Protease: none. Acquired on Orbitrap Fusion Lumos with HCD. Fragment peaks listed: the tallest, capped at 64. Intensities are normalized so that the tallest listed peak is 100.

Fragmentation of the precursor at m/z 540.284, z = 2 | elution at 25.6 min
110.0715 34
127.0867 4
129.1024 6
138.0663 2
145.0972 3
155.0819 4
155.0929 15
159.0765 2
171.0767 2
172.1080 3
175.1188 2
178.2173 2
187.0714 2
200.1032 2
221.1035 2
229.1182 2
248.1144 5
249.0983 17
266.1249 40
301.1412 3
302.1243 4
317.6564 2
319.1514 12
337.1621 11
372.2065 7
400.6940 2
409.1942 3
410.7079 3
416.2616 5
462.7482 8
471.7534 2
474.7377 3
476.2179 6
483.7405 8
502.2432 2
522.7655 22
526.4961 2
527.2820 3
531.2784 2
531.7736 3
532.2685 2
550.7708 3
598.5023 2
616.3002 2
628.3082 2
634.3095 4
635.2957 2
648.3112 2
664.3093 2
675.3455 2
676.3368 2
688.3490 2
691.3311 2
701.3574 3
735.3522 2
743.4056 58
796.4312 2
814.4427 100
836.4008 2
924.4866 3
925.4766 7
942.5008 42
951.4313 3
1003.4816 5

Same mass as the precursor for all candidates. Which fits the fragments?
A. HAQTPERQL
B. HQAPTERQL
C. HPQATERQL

Answer: B
Per candidate, the matched b and y ions number 9 for A, 11 for B and 6 for C.

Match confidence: 0.99
Annotation: 110.0715 -> H immonium, 172.1080 -> internal-QA-CO, 200.1032 -> internal-QA, 248.1144 -> b2-H2O, 249.0983 -> b2-NH3, 266.1249 -> b2, 319.1514 -> b3-H2O, 337.1621 -> b3, 372.2065 -> y6++, 410.7079 -> b7++, 416.2616 -> y3, 462.7482 -> y8-H2O++, 471.7534 -> y8++, 474.7377 -> b8++, 531.2784 -> precursor-H2O++, 531.7736 -> precursor-NH3++, 664.3093 -> b6, 743.4056 -> y6, 796.4312 -> y7-H2O, 814.4427 -> y7, 924.4866 -> y8-H2O, 925.4766 -> y8-NH3, 942.5008 -> y8